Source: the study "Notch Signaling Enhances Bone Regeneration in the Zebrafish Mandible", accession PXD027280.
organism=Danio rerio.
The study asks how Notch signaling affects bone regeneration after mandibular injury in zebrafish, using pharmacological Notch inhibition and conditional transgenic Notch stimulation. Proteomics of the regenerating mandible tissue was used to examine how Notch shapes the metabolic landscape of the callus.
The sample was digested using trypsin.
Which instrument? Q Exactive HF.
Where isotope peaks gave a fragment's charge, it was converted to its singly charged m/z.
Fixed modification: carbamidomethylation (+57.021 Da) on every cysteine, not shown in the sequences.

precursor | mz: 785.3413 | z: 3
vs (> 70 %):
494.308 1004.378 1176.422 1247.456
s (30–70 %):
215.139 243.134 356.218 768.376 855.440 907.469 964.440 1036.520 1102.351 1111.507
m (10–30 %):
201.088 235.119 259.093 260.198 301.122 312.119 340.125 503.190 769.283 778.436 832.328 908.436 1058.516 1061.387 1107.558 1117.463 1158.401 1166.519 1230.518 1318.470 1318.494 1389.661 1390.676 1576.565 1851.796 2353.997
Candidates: {"SDHYHEYEDAAEEFHPHIK": 0.99}
Modifications: none
Elemental formula: C105H140N28O35
Calculated monoisotopic mass: 2353.0036 Da
Mass error: -0.6 ppm
Share of listed intensity explained: 49%
Protein's organism: Danio rerio
Observed mass: 2353.002 Da
Order not shown by the fragments: S1-H3, H5-E6, Y7-E8, F14-H15, P16-H17, I18-K19
Peak annotations:
- int(AE), 201.088
- int(HP), 235.119
- int(EE), 259.093
- y2, 260.198
- b3, 340.125
- y4, 494.308
- b4, 503.190
- b6, 769.283
- y6, 778.436
- y7, 907.469
- y8, 1036.520
- b8, 1061.387
- y9, 1107.558
- b9-H2O, 1158.401
- b9, 1176.422
- b10, 1247.456
- b11, 1318.494
- b13, 1576.565
- precursor, 2353.997